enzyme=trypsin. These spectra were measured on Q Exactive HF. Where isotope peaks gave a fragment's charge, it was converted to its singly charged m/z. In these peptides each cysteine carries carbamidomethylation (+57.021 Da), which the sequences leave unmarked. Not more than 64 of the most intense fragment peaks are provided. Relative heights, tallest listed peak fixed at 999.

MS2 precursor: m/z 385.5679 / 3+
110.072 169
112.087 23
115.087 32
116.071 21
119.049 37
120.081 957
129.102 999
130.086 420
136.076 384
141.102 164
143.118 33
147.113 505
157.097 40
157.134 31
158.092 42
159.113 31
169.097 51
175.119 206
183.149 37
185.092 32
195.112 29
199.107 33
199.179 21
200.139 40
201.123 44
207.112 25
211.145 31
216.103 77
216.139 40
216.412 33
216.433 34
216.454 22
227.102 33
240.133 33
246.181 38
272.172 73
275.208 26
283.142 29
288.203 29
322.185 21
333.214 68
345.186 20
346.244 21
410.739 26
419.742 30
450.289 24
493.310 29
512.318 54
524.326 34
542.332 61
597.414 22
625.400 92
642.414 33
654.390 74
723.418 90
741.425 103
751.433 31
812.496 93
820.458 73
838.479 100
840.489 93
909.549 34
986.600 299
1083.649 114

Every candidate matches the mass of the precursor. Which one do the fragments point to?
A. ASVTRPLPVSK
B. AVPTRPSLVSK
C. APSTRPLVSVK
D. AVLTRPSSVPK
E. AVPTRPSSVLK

The peptide is APSTRPLVSVK (C). Looking at matched b and y ions, we get 4 for A, 4 for B, 10 for C, 3 for D and 3 for E.

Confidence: secure
Fragment assignments: 112.087 (R-17 immonium) | 129.102 (y1-18) | 130.086 (y1-17) | 141.102 (a2) | 147.113 (y1) | 169.097 (b2) | 246.181 (y2) | 333.214 (y3) | 345.186 (int. STR) | 450.289 (y8^2) | 542.332 (y10^2) | 625.400 (y6-17) | 642.414 (y6) | 723.418 (b7) | 986.600 (y9) | 1083.649 (y10)